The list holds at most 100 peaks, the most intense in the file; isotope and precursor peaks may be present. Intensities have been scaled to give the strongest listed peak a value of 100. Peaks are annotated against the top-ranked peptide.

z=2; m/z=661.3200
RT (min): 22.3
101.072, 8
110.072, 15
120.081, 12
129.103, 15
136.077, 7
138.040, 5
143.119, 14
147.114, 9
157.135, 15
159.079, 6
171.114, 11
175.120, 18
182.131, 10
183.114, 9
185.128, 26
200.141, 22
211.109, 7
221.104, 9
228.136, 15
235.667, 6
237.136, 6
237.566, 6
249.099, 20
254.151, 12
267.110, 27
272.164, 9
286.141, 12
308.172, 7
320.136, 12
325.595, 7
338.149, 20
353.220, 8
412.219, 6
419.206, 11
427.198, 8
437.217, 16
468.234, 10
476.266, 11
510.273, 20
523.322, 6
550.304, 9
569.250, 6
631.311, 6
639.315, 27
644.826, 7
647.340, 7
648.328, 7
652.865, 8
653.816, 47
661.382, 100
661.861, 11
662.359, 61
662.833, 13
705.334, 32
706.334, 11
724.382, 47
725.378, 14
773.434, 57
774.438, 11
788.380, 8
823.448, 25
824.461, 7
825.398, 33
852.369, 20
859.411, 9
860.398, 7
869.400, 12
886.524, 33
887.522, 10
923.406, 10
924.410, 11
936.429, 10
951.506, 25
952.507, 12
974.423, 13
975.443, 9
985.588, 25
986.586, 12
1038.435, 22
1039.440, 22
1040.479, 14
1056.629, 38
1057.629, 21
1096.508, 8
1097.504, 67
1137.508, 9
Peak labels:
  120.081 imm. F
  157.135 a2
  175.120 y1
  185.128 b2
  476.266 y4
  569.250 y11^2
  705.334 y7
  706.334 y7 isotope
  852.369 y8
  859.411 y9-CH4SO
  923.406 y9
  924.410 y9 isotope
  975.443 b10-H2O
  1038.435 y10
  1039.440 y10 isotope
  1137.508 y11
Peptide: IAVDAM(ox)GGDFGPR, 99%
Formula: C56H88N16O19S | Theoretical neutral mass: 1320.6132 Da | Explained intensity: 17% | Cleavages seen: 7 of 12 | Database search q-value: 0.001 | From protein: Phosphate acyltransferase (plsX, A0A4P6HY37) | Residues: 8-20 | Measured neutral mass: 1320.625 Da | Order taken from the database: I1-A2, G7-D9, F10-P12

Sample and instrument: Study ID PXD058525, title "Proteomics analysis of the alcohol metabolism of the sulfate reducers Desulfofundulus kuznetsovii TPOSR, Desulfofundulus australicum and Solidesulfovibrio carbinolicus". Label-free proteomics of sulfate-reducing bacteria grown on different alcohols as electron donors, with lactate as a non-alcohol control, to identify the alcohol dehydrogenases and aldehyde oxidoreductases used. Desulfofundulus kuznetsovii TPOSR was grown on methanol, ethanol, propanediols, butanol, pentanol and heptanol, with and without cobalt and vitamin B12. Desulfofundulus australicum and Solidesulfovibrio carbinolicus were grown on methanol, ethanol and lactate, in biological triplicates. Conditions of this sample: material: cells; genotype: wild type; treatment: electron donor: methanol; dose: 20 mM; medium: sulfate basal medium with cobalt and vitamin B12; time: mid-exponential phase. Proteins were subjected to digestion with trypsin. Note that the data were acquired on Orbitrap Exploris 480 with HCD fragmentation.